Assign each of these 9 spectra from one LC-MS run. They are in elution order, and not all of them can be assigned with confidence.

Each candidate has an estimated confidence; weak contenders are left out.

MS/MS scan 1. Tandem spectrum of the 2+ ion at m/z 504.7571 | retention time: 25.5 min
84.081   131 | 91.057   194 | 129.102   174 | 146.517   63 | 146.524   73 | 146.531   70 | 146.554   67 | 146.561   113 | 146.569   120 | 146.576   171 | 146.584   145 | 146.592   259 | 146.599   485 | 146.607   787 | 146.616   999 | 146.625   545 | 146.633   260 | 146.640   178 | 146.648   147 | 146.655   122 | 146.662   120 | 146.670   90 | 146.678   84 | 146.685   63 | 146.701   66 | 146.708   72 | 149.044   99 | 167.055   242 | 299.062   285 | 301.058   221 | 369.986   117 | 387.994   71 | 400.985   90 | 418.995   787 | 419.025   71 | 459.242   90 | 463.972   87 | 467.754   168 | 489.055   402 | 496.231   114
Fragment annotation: no assignments
Interpretation: no reliable match
Observed mass: 1007.500 Da

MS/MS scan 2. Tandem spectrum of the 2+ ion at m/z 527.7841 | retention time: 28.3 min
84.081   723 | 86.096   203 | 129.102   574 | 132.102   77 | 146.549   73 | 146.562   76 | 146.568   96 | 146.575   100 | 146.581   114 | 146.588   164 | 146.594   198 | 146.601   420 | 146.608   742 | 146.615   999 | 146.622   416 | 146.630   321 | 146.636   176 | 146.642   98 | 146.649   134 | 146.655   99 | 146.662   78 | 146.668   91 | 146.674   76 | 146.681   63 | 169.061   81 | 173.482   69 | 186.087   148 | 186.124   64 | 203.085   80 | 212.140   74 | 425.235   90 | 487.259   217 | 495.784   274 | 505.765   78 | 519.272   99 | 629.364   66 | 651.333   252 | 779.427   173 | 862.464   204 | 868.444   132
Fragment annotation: {"Imm-K-NH3": 84.081, "Imm-L/I": 86.096, "y1": 132.102, "b2-CH4SO": 212.140, "precursor-CH4SO++": 495.784, "precursor-NH3++": 519.272, "y6": 651.333, "y7": 779.427, "y8-CH4SO": 862.464}
Interpretation: KM[Oxidation]KISDFGL
Confidence: 0.60
Runners-up: other (0.40)
Observed mass: 1053.554 Da

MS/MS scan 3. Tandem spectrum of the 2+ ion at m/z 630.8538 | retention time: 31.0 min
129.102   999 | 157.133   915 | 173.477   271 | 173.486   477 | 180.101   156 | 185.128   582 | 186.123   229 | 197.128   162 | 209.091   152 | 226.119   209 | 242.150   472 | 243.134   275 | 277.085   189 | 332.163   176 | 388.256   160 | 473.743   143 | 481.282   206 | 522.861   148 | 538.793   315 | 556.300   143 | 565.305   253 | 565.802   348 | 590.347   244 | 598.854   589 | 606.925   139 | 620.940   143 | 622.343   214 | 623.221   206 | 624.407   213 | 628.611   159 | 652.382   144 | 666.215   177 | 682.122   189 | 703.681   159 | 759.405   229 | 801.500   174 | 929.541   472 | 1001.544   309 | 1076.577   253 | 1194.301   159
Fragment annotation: {"a2": 157.133, "b2": 185.128, "y2-H2O": 242.150, "y2-NH3": 243.134, "b3": 332.163, "y3": 388.256, "y9++": 538.793, "b10-H2O++": 556.300, "b10++": 565.305, "b10++ M+1": 565.802, "precursor-CH4SO++": 598.854, "precursor-NH3++": 622.343, "b7": 759.405, "y8": 929.541, "b9": 1001.544, "y9": 1076.577}
Interpretation: ALM[Oxidation]EGKINKQL
Confidence: 0.95
Monoisotopic mass: 1259.6908 Da
Taxon: Homo sapiens
Observed mass: 1259.693 Da

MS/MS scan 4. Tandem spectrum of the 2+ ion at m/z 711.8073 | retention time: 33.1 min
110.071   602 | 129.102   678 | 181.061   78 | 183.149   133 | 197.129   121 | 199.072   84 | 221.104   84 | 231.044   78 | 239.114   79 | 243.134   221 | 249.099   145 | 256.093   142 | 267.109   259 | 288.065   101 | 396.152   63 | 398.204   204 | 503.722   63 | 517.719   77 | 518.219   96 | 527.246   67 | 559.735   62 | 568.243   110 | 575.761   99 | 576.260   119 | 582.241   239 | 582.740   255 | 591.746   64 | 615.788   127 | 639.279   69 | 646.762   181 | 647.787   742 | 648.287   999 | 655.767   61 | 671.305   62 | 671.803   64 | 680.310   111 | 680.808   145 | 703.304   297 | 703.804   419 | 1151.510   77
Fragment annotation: no assignments
Interpretation: no peptide assigned
Observed mass: 1421.600 Da

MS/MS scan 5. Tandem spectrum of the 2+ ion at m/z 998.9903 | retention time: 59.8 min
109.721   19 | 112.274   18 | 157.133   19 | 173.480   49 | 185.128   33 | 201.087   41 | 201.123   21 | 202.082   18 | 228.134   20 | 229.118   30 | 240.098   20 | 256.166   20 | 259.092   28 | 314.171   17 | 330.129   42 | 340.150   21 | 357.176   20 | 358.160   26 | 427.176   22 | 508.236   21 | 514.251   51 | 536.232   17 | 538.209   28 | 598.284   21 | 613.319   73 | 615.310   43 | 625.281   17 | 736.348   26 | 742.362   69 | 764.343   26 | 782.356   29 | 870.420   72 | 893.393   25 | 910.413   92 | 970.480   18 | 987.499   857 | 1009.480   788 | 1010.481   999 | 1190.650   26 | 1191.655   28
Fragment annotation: no assignments
Interpretation: no peptide assigned
Observed mass: 1995.966 Da

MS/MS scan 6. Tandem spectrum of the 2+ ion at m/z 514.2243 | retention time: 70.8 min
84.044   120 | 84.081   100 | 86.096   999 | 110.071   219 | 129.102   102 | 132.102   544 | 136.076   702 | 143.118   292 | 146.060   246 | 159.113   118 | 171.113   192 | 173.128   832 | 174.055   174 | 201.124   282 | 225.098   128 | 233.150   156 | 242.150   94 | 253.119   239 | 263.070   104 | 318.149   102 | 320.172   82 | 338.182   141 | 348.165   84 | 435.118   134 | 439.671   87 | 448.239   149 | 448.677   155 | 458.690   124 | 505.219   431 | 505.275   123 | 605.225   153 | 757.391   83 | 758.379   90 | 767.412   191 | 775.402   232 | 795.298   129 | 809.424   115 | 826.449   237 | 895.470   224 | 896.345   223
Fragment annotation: no assignments
Interpretation: no reliable match
Observed mass: 1026.434 Da

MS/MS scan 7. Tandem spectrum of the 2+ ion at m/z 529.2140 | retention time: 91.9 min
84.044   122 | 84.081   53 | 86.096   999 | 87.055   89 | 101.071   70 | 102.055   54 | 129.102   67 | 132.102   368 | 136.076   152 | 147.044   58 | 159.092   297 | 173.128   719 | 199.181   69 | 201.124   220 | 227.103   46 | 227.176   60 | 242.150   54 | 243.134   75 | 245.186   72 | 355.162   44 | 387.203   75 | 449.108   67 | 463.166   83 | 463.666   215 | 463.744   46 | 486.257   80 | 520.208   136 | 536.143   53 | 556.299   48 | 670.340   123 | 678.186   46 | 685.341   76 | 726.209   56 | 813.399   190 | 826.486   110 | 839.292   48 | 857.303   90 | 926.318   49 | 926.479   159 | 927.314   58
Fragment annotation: no assignments
Interpretation: unidentified
Observed mass: 1056.413 Da

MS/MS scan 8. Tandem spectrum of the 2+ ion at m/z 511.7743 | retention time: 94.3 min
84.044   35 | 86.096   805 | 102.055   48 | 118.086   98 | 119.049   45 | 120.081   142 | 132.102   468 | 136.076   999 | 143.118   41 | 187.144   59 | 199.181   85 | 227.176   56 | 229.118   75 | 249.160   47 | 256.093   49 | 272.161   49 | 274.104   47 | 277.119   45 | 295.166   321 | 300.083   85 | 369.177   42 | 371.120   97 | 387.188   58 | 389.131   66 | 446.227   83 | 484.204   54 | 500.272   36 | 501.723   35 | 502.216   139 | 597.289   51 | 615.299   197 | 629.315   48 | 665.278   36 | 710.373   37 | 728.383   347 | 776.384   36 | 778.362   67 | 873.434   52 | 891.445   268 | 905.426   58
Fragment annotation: {"Imm-L/I": 86.096, "y1": 132.102, "Imm-Y": 136.076, "int(II-CO)": 199.181, "int(II)": 227.176, "b2": 229.118, "int(GDT-H2O)": 256.093, "int(GDT)": 274.104, "y2": 295.166, "int(IGDT)": 387.188, "b5-H2O": 484.204, "b5": 502.216, "b6-H2O": 597.289, "b6": 615.299, "b7-H2O": 710.373, "b7": 728.383, "b8-H2O": 873.434, "b8": 891.445}
Interpretation: DIGDTIIYL
Confidence: 0.90
Monoisotopic mass: 1021.5332 Da
Observed mass: 1021.534 Da

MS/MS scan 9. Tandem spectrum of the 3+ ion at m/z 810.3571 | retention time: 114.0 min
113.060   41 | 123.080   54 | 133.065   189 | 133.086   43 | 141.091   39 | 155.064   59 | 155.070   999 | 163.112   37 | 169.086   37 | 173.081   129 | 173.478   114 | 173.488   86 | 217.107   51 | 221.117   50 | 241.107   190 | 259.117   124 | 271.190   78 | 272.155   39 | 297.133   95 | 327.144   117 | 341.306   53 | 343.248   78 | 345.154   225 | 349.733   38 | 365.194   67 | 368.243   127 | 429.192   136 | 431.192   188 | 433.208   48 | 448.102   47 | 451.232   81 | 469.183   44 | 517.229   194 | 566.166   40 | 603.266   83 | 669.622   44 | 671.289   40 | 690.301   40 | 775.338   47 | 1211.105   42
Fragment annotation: no assignments
Interpretation: unassigned
Observed mass: 2428.049 Da

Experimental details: Organism of origin: Homo sapiens. Sample details: run type: fraction series; strain: SK-N-MC expressing HLA-A*02:01; material: cells; health: Ewing sarcoma; treatment: interferon gamma; dose: 100 IU/mL; time: 24 h; extract: HLA class I peptides (bb7.2 immunoprecipitation); fraction: 6. Protease digestion: not performed. MS/MS on Orbitrap Fusion, fragmentation by HCD.